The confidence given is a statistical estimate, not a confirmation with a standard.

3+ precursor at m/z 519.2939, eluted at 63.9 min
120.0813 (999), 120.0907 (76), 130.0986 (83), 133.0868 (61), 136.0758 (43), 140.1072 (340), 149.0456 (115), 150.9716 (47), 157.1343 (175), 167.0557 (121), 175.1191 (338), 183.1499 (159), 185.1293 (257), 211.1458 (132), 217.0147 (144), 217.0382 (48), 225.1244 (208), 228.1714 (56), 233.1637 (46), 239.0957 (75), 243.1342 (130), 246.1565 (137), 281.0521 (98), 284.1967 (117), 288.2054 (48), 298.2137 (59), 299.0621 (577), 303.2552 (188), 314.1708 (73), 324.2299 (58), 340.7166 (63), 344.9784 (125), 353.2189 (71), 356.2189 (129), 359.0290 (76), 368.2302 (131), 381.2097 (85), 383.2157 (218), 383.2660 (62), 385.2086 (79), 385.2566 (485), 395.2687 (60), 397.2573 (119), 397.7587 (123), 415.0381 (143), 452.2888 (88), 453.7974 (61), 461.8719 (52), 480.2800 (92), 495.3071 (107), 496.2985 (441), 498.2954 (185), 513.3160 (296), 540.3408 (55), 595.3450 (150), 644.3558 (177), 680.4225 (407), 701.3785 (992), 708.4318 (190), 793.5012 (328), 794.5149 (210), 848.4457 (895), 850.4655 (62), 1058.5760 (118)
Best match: LAVVDPLFGMQPIR (prob. 99%)
Mods: none
Matched intensity: 53%
Bonds covered: 12 of 13
From protein: Asparagine synthetase [glutamine-hydrolyzing] (ASNS, P08243)
Taxon: Homo sapiens
Labelled peaks:
120.0813 999 Imm-F
120.0907 76 ?
130.0986 83 ?
133.0868 61 ?
136.0758 43 ?
140.1072 340 ?
149.0456 115 ?
150.9716 47 ?
157.1343 175 a2
167.0557 121 ?
175.1191 338 y1
183.1499 159 internal-PL-28
185.1293 257 b2
211.1458 132 internal-PL
217.0147 144 ?
217.0382 48 ?
225.1244 208 ?
228.1714 56 ?
233.1637 46 ?
239.0957 75 ?
243.1342 130 ?
246.1565 137 ?
281.0521 98 ?
284.1967 117 b3
288.2054 48 y2
298.2137 59 ?
299.0621 577 ?
303.2552 188 ?
314.1708 73 y5-17(2+)
324.2299 58 ?
340.7166 63 ?
344.9784 125 ?
353.2189 71 ?
356.2189 129 ?
359.0290 76 ?
368.2302 131 y3-17
381.2097 85 ?
383.2157 218 ?
383.2660 62 b4
385.2086 79 internal-AVVD
385.2566 485 y3
395.2687 60 ?
397.2573 119 ?
397.7587 123 ?
415.0381 143 ?
452.2888 88 ?
453.7974 61 ?
461.8719 52 ?
480.2800 92 b5-18
495.3071 107 y4-18
496.2985 441 ?
498.2954 185 b5
513.3160 296 y4
540.3408 55 ?
595.3450 150 b6
644.3558 177 y5
680.4225 407 ?
701.3785 992 y6
708.4318 190 b7
793.5012 328 ?
794.5149 210 ?
848.4457 895 y7
850.4655 62 ?
1058.5760 118 y9

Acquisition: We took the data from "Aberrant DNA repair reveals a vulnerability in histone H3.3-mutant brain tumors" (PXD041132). The sample was sourced from Homo sapiens. The sample: strain: U2OS; material: cells (histone gel bands from total extract). The proteins had been digested by trypsin. MS2 spectra: HCD, acquired on Q Exactive HF.